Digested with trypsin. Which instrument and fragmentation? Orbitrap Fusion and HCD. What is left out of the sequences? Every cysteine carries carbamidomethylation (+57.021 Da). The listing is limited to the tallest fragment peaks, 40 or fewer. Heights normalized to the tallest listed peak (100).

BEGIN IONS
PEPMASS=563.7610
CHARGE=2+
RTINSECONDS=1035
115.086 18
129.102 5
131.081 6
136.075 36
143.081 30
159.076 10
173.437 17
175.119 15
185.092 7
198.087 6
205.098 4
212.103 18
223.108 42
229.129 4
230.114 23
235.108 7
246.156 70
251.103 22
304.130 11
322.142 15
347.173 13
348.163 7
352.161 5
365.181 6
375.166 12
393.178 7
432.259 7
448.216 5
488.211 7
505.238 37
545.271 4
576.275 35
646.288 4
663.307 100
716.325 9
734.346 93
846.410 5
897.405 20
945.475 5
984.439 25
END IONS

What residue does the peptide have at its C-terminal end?
Arginine, R.

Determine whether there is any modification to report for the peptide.
No.

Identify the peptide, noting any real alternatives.
AASYASAGSDAR
Conf.: 0.99

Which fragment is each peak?
175.119 is y1+ | 246.156 is y2+ | 448.216 is y4+ | 505.238 is y5+ | 576.275 is y6+ | 663.307 is y7+ | 734.346 is y8+ | 897.405 is y9+ | 984.439 is y10+ | 143.081 is b2+ | 230.114 is b3+ | 393.178 is b4+ | 229.129 is y2-NH3+ | 488.211 is y5-NH3+ | 212.103 is b3-H2O+ | 375.166 is b4-H2O+ | 115.086 is a2+ | 365.181 is a4+ | 131.081 is internal-AS-CO | 159.076 is internal-AS | 223.108 is internal-SY-CO | 235.108 is internal-YA | 251.103 is internal-SY | 304.130 is internal-ASY-H2O | 322.142 is internal-ASY | 136.075 is Y immonium

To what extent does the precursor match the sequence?
By calculation the m/z is 563.7598, which means an error of +2.1 ppm.

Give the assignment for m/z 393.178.
Peak at m/z 393.178, assigned b4+: the first 4 residues (AASY), charge 1+.

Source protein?
UPF0597 protein FN1147 (FN1147, Q8REF9), residues 242 to 253; the same sequence is also encoded elsewhere (other genes: 1).